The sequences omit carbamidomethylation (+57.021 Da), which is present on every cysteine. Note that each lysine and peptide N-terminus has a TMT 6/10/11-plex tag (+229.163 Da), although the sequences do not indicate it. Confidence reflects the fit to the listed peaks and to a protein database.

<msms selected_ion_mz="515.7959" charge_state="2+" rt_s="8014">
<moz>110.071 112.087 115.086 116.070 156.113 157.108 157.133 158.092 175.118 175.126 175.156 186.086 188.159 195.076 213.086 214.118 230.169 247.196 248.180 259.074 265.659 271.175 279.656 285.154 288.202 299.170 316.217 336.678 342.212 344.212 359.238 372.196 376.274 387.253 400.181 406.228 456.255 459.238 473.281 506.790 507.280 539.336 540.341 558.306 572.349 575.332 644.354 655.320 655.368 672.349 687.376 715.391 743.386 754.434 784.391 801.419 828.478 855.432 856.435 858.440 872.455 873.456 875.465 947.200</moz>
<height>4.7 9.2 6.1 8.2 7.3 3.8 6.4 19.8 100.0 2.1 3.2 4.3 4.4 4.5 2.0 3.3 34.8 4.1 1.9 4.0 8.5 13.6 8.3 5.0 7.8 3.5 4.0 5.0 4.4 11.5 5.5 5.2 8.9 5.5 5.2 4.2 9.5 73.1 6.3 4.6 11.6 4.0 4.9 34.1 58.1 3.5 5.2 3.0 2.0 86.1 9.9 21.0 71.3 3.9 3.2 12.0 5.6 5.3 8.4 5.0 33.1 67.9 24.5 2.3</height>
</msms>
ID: NDVNAIR (0.99)
Calculated mass: 1029.5770 Da
Protein: Pyruvate kinase (CHLRE_05g234700v5, A0A2K3DST4)
Location: 2022-2028
Observed mass: 1029.577 Da
Assigned peaks: y1 175.118 | y2 288.202 | y3 359.238 | y4 473.281 | y5 572.349 | y6 687.376 | b1 344.212 | b2 459.238 | b3 558.306 | b4 672.349 | b5 743.386 | y1-H2O 157.108 | y1-NH3 158.092 | y2-NH3 271.175 | y3-NH3 342.212 | y4-NH3 456.255 | b4-NH3 655.320 | a1 316.217 | a4 644.354 | a5 715.391 | p-H2O^2 506.790 | p-NH3^2 507.280 | int(NA) 186.086 | int(VN) 214.118 | int(VNA) 285.154 | int(NAI) 299.170 | int(DVNA) 400.181 | imm R-NH3 112.087 | cleaved tag 230.169

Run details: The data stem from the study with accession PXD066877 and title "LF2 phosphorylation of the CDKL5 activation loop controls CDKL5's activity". The material is from Chlamydomonas reinhardtii. Flagella proteins separated by SDS-PAGE, in-gel trypsin digestion, TMT 6-plex labelling, high-pH reversed-phase fractionation (8 fractions) or Fe-NTA phosphopeptide enrichment; nanoLC C18 on Q Exactive Plus or Orbitrap Fusion. The sample: method: TMT 6-plex, Q Exactive Plus. Enzyme: trypsin. How were the ions fragmented? By HCD.